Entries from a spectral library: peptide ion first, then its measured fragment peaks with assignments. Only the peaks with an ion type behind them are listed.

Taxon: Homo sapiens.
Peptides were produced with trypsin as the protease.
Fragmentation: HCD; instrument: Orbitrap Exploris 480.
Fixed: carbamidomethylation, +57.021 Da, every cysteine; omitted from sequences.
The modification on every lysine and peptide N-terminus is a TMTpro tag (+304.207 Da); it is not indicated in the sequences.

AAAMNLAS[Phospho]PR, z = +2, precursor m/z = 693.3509
175.119 <15> = y1
272.172 <41> = y2
305.214 <18> = cleaved tag
348.257 <10> = a1
376.251 <46> = b1
421.222 <10> = y8-H3PO4++
447.290 <8> = b2
518.325 <12> = b3
644.361 <100> = precursor-H3PO4++
649.364 <8> = b4
763.408 <19> = b5
876.493 <11> = b6
912.470 <8> = y9-H3PO4
1016.550 <8> = b8-H3PO4
Probability: 99%

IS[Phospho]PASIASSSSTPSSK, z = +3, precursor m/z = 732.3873
157.061 <8> = internal SS-H2O
157.098 <8> = internal PS-CO
159.077 <5> = internal AS
167.082 <5> = internal PS-H2O
175.072 <7> = internal SS
185.093 <8> = internal PS
305.215 <21> = cleaved tag
361.722 <17> = y4++
390.304 <6> = a1
418.299 <14> = b1
451.320 <55> = y1
487.320 <45> = b2-H3PO4
538.352 <36> = y2
584.373 <7> = b3-H3PO4
585.298 <9> = b2
625.385 <40> = y3
655.410 <14> = b4-H3PO4
722.437 <100> = y4
742.444 <13> = b5-H3PO4
753.388 <27> = b4
822.409 <67> = b5-H2O
926.559 <10> = b7-H3PO4
935.494 <11> = b6-H2O
1024.545 <6> = b7
Probability: 99%